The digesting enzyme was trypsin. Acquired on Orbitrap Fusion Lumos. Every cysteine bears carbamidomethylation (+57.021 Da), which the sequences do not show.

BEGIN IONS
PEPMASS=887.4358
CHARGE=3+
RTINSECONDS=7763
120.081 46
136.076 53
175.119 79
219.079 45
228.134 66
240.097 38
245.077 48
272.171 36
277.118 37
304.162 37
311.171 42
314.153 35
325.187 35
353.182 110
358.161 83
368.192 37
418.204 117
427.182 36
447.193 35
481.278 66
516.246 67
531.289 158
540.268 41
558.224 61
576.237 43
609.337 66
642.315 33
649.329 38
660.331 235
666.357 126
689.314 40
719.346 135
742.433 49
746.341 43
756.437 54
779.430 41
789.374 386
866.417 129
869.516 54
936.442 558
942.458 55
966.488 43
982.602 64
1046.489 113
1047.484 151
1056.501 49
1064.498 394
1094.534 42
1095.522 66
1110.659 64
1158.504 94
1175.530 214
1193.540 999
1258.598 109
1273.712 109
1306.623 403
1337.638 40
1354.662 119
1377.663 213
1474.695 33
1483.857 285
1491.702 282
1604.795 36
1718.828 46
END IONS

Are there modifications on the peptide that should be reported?
No reportable modification.

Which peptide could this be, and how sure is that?
MSIDELGPVNLNAIEQFEELNER (0.99)

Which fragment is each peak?
  175.119 y1
  304.162 y2
  418.204 y3
  531.289 y4
  660.331 y5
  789.374 y6
  936.442 y7
  1064.498 y8
  1193.540 y9
  1306.623 y10
  1377.663 y11
  1491.702 y12
  1604.795 y13
  1718.828 y14
  219.079 b2
  447.193 b4
  576.237 b5
  689.314 b6
  746.341 b7
  942.458 b9
  1056.501 b10
  1354.662 b13
  642.315 y5-H2O
  1046.489 y8-H2O
  1047.484 y8-NH3
  1175.530 y9-H2O
  1474.695 y12-NH3
  314.153 b3-H2O
  558.224 b5-H2O
  1337.638 b13-NH3
  228.134 internal NL
  245.077 internal DE
  277.118 internal FE
  311.171 internal PVN
  358.161 internal IDE
  368.192 internal GPVN
  609.337 internal PVNLNA
  120.081 immonium F
Likely co-fragmented peptide: IGEFDYVLNQPLYQLIEQVKPR (3+, m/z 888.15): y2 272.171, y6 756.437, y7 869.516, y8 982.602, y9 1110.659, y12 1483.857